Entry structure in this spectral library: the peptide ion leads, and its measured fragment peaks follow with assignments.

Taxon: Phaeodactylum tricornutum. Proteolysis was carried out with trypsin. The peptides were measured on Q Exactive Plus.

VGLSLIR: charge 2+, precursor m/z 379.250
55.055 / 4
68.884 / 1
68.887 / 3
70.066 / 14
72.081 / 100 (imm. V)
74.060 / 1
84.045 / 3
84.081 / 7
86.097 / 91 (imm. L/I)
87.055 / 2
102.055 / 3
110.071 / 4
120.081 / 14
125.071 / 2
129.102 / 12 (a2)
130.086 / 3
132.080 / 1
136.075 / 1
143.117 / 11 (int. GL-28)
144.076 / 5
147.112 / 5
157.096 / 10 (b2)
157.133 / 1
158.092 / 2 (y1-17)
171.112 / 4 (int. GL)
173.128 / 4 (int. LS-28)
175.118 / 20 (y1)
197.128 / 2
199.180 / 13 (int. LI-28)
201.123 / 6 (int. LS)
227.174 / 3 (int. LI)
240.134 / 1 (int. GLS-18)
248.160 / 4
256.144 / 2
258.144 / 3 (int. GLS)
266.149 / 4
271.175 / 5 (y2-17)
284.139 / 4
288.201 / 2 (y2)
338.179 / 1
353.217 / 1
385.185 / 1
401.286 / 6 (y3)
434.237 / 2
437.249 / 1
438.250 / 2
471.287 / 1 (y4-17)
488.317 / 24 (y4)
531.288 / 6
587.350 / 2
601.399 / 9 (y5)
641.408 / 1
658.422 / 33 (y6)
Probability: 99%

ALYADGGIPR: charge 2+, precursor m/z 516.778
72.081 / 10
74.060 / 3
84.045 / 4
84.081 / 7
86.097 / 62 (imm. L/I)
87.055 / 2
88.039 / 2 (imm. D)
91.054 / 2
101.071 / 2
102.055 / 3
110.071 / 6
112.087 / 2 (imm. R-17)
115.086 / 2
119.049 / 1
120.080 / 7
129.102 / 10
130.086 / 2
131.081 / 1
136.075 / 100 (imm. Y)
140.081 / 1
141.101 / 1
143.117 / 2
147.112 / 3
157.133 / 56 (a2)
158.091 / 2 (y1-17)
159.077 / 2
159.091 / 2
167.092 / 2
173.127 / 2
175.118 / 9 (y1)
183.148 / 2 (int. IP-28)
185.128 / 23 (b2)
187.107 / 2
187.143 / 1
200.138 / 1
201.122 / 2
207.112 / 19 (int. YA-28)
211.142 / 1 (int. IP)
212.138 / 2
215.137 / 2
228.134 / 1 (int. GGI)
230.075 / 1 (int. DGG)
235.106 / 9 (int. YA)
244.164 / 2
249.158 / 5 (int. LY-28)
255.144 / 18 (y2-17)
258.141 / 1
260.086 / 2
272.170 / 15 (y2)
277.153 / 2 (int. LY)
303.168 / 4
315.165 / 1
348.190 / 6 (b3)
350.133 / 4 (int. YAD)
369.213 / 2
385.255 / 1 (y3)
442.274 / 4 (y4)
499.296 / 45 (y5)
549.265 / 2
556.777 / 1
614.322 / 37 (y6)
667.347 / 1 (y7-18)
685.359 / 36 (y7)
848.420 / 30 (y8)
Probability: 99%

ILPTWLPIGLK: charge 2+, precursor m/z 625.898
129.102 / 73 (y1-18)
130.065 / 9
130.085 / 13 (y1-17)
132.080 / 9
136.075 / 100
143.117 / 68
147.112 / 41 (y1)
155.079 / 7
157.132 / 13
159.078 / 7
159.090 / 59 (imm. W)
171.112 / 49
173.128 / 9
175.118 / 46
177.101 / 10
183.112 / 11
183.148 / 77
185.091 / 9
185.127 / 10
185.164 / 14
187.070 / 8
187.141 / 14
197.126 / 14
199.106 / 29
199.179 / 40 (a2)
200.138 / 13
201.122 / 33
211.143 / 59
215.138 / 13
218.149 / 10
227.174 / 33 (b2)
228.134 / 11
230.148 / 7
233.166 / 8
242.186 / 8 (y2-18)
258.144 / 8
262.149 / 18
270.181 / 8
298.176 / 8
300.192 / 9 (y3-17)
310.211 / 12
317.218 / 11 (y3)
327.202 / 8
405.943 / 8
466.239 / 10
512.810 / 34 (y9^2)
527.353 / 58 (y5)
645.371 / 10
694.388 / 10
695.406 / 9
747.411 / 9
797.382 / 12
798.374 / 11
803.435 / 11
826.514 / 45 (y7)
858.464 / 12
863.438 / 10
904.477 / 13
905.485 / 13
927.557 / 30 (y8)
975.507 / 12
1024.623 / 25 (y9)
1289.739 / 10
1648.617 / 9
Probability: 99%